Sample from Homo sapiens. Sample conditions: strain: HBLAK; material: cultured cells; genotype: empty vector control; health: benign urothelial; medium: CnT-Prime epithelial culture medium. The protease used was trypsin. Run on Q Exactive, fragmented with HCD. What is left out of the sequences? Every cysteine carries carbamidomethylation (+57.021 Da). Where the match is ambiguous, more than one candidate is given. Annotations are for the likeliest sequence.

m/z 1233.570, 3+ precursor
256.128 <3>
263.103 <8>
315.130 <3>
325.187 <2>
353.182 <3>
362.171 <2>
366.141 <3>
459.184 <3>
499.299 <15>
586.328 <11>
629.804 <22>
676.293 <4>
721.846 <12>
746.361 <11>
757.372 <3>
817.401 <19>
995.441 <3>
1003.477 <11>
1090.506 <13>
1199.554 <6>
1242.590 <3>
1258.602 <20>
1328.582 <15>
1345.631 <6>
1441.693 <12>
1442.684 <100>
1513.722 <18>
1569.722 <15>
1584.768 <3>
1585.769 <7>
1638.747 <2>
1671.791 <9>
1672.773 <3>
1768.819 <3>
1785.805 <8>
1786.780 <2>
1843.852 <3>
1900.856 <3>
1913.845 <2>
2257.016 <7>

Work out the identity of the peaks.
ion	m/z
internal-APS	256.128
b2+	263.103
internal-NEA	315.130
internal-PNL	325.187
internal-APSP	353.182
b3+	362.171
b4-NH3+	459.184
y4+	499.299
y5+	586.328
y11++	629.804
b6+	676.293
y13++	721.846
y6+	746.361
y14++	757.372
y7+	817.401
y8+	1003.477
y9+	1090.506
b10+	1199.554
y11+	1258.602
b11+	1328.582
y12+	1345.631
y13+	1442.684
y14+	1513.722
b13+	1569.722
y15+	1584.768
y15+ isotope	1585.769
b14-H2O+	1638.747
y16+	1671.791
b15+	1785.805
b21+	2257.016

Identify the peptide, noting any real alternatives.
DFVNEAISHWELQSEGGQSAAPSPASWACSPNLR (almost certain, 99%)

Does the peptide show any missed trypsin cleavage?
Zero missed sites.